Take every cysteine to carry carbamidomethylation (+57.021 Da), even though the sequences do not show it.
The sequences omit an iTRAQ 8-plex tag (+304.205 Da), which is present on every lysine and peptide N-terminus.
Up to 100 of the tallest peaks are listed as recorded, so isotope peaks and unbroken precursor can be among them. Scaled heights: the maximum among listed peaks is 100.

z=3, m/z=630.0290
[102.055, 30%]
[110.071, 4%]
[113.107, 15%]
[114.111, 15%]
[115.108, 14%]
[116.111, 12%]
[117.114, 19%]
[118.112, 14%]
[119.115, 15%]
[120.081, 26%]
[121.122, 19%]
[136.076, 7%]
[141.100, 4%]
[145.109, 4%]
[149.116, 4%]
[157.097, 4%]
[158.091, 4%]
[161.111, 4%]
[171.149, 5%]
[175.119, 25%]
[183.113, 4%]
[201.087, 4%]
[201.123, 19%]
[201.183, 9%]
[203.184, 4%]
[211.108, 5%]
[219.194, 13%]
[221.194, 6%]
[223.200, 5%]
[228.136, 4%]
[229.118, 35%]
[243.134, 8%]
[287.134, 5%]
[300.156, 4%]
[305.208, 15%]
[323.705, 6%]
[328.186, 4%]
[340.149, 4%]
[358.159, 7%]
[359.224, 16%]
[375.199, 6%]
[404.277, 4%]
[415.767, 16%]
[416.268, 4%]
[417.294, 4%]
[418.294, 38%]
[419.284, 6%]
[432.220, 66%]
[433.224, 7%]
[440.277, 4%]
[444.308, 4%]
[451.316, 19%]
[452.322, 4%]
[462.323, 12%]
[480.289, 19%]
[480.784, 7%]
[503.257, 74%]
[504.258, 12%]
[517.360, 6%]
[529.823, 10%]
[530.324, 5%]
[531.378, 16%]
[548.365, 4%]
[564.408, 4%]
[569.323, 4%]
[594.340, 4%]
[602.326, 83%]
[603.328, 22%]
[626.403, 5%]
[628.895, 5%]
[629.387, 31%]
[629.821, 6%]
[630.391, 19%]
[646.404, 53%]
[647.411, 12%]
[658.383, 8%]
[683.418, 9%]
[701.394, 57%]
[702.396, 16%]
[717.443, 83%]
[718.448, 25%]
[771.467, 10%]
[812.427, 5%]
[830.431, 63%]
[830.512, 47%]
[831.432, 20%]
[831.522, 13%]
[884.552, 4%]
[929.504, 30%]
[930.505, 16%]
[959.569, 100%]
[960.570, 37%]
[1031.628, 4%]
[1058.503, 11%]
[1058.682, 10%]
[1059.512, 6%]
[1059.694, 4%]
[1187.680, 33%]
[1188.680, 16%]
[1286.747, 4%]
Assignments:
175.119 y1
375.199 y3
432.220 y4
503.257 y5
602.326 y6
701.394 y7
830.431 y8
929.504 y9
418.294 b1
531.378 b2
646.404 b3
717.443 b4
959.569 b6
1187.680 b8
1286.747 b9
158.091 y1-NH3
287.134 y2-NH3
812.427 y8-H2O
201.087 int(AE)
201.123 int(LN[Deamidated]-CO)
228.136 int(VAG)
229.118 int(LN[Deamidated])
243.134 int(LE)
300.156 int(LN[Deamidated]A)
328.186 int(VEV)
340.149 int(EVE-H2O)
358.159 int(EVE)
102.055 E immonium
113.107 reporter
114.111 reporter
115.108 reporter
116.111 reporter
117.114 reporter
118.112 reporter
119.115 reporter
121.122 reporter
433.224 y4 isotope
504.258 y5 isotope
603.328 y6 isotope
647.411 b3 isotope
702.396 y7 isotope
718.448 b4 isotope
831.432 y8 isotope
930.505 y9 isotope
960.570 b6 isotope
1188.680 b8 isotope
What it could be: {"ILN[Deamidated]ALEVEVVAGAER": 0.99}
Formula: C76[13C]7H142N21[15N]O27; Matched intensity: 71%; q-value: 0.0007; Protein: ATP synthase subunit beta (atpB, B7FS46); Residues: 47-61; Organism: Phaeodactylum tricornutum; Order not shown by the fragments: L5-E6, A13-E14

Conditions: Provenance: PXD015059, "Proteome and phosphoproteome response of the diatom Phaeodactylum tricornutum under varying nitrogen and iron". The sample comes from Phaeodactylum tricornutum. Sample conditions: material: cells. Proteolysis: trypsin. The peptides were measured on LTQ Orbitrap Velos.